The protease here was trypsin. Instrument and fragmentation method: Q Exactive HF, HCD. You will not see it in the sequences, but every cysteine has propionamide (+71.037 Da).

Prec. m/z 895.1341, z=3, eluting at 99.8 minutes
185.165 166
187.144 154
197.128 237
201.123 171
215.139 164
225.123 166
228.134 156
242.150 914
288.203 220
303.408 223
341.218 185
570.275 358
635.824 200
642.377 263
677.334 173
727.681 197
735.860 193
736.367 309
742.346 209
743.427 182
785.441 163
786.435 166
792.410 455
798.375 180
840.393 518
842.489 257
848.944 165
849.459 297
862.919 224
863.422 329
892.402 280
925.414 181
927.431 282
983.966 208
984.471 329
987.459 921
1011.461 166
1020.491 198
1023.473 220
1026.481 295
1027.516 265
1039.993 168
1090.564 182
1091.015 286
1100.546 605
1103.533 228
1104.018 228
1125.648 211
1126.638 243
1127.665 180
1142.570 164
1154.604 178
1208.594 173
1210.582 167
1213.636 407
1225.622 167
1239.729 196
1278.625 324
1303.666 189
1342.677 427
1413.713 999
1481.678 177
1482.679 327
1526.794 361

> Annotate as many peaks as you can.
288.203 (y2), 677.334 (y5), 840.393 (y6), 987.459 (y7), 1100.546 (y8), 1213.636 (y9), 1342.677 (y10), 1413.713 (y11), 1526.794 (y12), 892.402 (b8), 1020.491 (b9), 635.824 (b11^2), 735.860 (b13^2), 792.410 (b14^2), 848.944 (b15^2), 1225.622 (y20-18^2), 570.275 (b10-18^2), 736.367 (b13^2 iso1)

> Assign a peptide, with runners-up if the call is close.
KSADDFIDKHIAELIFYMEELR - good, 90%

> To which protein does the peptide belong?
Nck-associated protein 1 (NCKAP1, Q9Y2A7), residues 395 to 416.

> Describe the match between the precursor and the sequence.
The m/z should be 895.1194 in theory, so the error is +16.4 ppm.

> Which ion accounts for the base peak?
The signal at m/z 1413.713 corresponds to y11, namely the last 11 residues (AELIFYMEELR), charge 1+.

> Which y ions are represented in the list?
y2, y5, y6, y7, y8, y9, y10, y11 and y12.